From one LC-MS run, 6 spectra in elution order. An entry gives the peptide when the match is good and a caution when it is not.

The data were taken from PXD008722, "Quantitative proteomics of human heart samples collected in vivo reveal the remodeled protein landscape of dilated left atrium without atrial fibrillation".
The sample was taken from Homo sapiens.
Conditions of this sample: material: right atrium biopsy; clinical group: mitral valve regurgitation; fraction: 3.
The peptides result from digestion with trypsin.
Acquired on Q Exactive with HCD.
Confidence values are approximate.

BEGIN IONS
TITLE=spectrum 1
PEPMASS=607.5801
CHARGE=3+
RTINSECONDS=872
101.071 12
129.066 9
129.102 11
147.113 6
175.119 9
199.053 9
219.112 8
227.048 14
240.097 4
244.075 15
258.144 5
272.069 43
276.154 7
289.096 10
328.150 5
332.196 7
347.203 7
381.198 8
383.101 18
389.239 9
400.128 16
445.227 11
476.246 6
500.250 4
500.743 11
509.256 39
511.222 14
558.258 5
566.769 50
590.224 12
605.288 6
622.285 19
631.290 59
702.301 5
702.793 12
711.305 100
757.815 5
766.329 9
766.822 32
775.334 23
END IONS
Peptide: none found

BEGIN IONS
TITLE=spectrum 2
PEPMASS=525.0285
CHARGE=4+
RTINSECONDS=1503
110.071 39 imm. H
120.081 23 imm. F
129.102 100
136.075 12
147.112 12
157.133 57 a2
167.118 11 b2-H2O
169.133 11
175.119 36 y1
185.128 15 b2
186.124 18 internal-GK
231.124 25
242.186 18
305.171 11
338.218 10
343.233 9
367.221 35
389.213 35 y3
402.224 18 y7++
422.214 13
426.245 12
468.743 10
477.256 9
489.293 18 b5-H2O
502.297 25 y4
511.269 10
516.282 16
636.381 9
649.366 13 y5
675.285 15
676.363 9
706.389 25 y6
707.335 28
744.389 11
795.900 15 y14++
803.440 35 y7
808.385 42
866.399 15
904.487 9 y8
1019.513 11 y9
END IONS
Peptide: ALGKHPVSC[+57.0215]KDTPGFIVN[+0.9840]R, 0.98
PTMs: carbamidomethylation on C9 and deamidation on N18
Order not shown by the fragments: A1-L2, G3-H5, P6-K10, V17-N18

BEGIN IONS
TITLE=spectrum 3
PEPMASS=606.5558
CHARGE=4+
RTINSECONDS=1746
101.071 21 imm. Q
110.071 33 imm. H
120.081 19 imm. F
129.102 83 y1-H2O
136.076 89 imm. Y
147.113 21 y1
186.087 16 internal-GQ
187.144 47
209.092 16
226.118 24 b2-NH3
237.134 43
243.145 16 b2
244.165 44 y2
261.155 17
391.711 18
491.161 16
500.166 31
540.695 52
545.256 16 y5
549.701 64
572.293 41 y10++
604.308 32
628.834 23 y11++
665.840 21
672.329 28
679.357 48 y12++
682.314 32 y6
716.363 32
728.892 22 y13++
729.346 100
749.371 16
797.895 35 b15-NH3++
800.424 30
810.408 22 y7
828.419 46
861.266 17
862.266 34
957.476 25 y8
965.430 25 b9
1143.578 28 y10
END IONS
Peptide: NKYGSETGQVTISVFKHGDEPK selected as M+2, 0.98
PTMs: none
Order not shown by the fragments: N1-K2, Y3-Q9, S13-V14, G18-E20

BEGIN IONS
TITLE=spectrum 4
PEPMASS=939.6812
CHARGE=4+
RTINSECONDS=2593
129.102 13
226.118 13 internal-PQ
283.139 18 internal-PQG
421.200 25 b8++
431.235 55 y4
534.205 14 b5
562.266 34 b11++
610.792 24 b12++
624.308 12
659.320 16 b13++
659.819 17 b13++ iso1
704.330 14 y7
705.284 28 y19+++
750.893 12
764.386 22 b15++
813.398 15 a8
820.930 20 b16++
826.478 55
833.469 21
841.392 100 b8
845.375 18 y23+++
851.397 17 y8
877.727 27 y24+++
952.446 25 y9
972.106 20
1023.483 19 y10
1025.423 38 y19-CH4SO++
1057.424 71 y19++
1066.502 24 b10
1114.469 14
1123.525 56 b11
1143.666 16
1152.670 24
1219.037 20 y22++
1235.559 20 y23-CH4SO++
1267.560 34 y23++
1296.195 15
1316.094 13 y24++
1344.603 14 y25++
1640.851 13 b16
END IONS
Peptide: DHSHGPPLPQGPPPLLPM[+15.9949]SC[+57.0215]SSC[+57.0215]QHATFGTN[+0.9840]GAQR selected as M+2, 0.90
PTMs: oxidation on M18, carbamidomethylation on C20, carbamidomethylation on C23 and deamidation on N31
Order not shown by the fragments: D1-G5, P6-L8, P9-Q10, P14-L15, P17-H25, G29-N31, G32-R35

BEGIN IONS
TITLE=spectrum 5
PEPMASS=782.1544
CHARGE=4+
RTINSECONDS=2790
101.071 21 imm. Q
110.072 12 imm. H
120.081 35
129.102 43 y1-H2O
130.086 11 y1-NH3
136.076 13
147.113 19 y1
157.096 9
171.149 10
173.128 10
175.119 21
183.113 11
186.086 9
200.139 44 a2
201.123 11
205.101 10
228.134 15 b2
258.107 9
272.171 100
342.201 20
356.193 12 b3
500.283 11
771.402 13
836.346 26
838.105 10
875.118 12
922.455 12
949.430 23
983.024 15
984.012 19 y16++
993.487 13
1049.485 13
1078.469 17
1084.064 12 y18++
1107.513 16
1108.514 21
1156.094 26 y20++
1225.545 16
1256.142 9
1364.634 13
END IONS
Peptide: NLQEQSLGSSLSDNEDRIHKQEELIIK selected as M+2, 0.90
PTMs: none
Order not shown by the fragments: N1-L2, E4-L7, G8-S9, S10-L11, S12-I26

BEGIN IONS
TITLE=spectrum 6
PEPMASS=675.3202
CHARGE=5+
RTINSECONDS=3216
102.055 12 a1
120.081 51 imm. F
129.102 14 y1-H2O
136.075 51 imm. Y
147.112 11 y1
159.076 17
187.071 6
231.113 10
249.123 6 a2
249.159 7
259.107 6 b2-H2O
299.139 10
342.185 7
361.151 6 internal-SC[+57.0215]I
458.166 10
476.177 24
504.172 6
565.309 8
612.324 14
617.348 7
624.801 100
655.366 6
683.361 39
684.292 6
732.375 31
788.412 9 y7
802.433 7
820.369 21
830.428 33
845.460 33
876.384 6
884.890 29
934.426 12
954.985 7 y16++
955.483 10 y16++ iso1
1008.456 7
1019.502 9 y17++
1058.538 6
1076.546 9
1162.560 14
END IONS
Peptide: EFESC[+57.0215]IQYYLENNWLQHEKAPTEEGKK selected as M+2, 0.60